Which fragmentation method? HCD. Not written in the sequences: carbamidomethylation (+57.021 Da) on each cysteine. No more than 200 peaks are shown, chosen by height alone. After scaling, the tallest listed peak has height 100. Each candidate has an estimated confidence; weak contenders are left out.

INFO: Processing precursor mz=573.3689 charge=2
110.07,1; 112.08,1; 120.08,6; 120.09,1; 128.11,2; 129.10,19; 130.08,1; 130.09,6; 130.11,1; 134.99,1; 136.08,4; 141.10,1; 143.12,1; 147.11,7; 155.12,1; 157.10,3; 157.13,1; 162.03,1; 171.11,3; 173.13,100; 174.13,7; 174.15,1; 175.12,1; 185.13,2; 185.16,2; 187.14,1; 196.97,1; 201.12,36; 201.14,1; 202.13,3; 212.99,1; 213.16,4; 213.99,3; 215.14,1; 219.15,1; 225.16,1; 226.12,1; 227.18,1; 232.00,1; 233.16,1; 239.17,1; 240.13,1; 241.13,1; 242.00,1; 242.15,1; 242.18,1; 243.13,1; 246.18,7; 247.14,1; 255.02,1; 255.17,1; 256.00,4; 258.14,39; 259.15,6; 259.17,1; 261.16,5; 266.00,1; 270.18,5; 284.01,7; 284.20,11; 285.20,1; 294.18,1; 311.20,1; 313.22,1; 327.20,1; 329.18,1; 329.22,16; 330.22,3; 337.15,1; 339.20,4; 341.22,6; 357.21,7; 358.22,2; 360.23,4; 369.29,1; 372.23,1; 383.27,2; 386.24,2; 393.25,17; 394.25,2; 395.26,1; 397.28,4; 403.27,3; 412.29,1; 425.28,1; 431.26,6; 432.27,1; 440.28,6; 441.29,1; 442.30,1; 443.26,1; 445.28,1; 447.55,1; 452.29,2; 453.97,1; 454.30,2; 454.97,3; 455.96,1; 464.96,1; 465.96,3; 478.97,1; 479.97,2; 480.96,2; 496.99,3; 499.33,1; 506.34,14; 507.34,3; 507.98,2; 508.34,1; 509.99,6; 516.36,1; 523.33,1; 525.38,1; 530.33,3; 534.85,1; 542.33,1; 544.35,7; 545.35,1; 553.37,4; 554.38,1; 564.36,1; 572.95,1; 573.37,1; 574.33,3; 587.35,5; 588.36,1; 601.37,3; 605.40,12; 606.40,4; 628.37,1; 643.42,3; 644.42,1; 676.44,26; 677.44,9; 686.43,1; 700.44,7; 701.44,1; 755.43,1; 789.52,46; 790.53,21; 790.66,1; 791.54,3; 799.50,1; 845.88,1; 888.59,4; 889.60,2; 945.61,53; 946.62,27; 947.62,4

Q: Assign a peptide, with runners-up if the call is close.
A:
1) SLGVLAVLFVK (almost certain)

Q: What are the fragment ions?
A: 120.08: immonium F, 129.10: y1-H2O, 130.09: y1-NH3, 130.11: y1-H2O M+1, 143.12: internal LG-CO, 147.11: y1, 157.10: internal GV, 157.13: internal LA-CO, 171.11: internal LG, 173.13: a2, 174.13: a2 M+1, 185.13: internal LA, 185.16: internal VL-CO, 201.12: b2, 202.13: b2 M+1, 213.16: internal VL, 219.15: internal FV-CO, 233.16: internal LF-CO, 240.13: b3-H2O, 246.18: y2, 247.14: internal FV, 258.14: b3, 259.15: b3 M+1, 261.16: internal LF, 270.18: internal LGV, 284.20: internal VLA, 285.20: internal VLA M+1, 329.22: a4, 330.22: a4 M+1, 339.20: b4-H2O, 341.22: internal GVLA, 357.21: b4, 358.22: b4 M+1, 360.23: internal VLF, 383.27: internal LGVL, 393.25: y3, 394.25: y3 M+1, 395.26: y7^2, 397.28: internal LAVL, 431.26: internal AVLF, 432.27: internal AVLF M+1, 452.29: b5-H2O, 506.34: y4, 507.34: y4 M+1, 508.34: y4 M+2, 523.33: b6-H2O, 564.36: p-H2O^2, 605.40: y5, 606.40: y5 M+1, 676.44: y6, 677.44: y6 M+1, 789.52: y7, 790.53: y7 M+1, 888.59: y8, 889.60: y8 M+1, 945.61: y9, 946.62: y9 M+1, 947.62: y9 M+2

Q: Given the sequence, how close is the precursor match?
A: That is an error of +1.1 ppm, since the calculated m/z is 573.3683.

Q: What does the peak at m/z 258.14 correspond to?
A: Peak m/z 258.14 -> b3: the first 3 residues (SLG), charge 1+.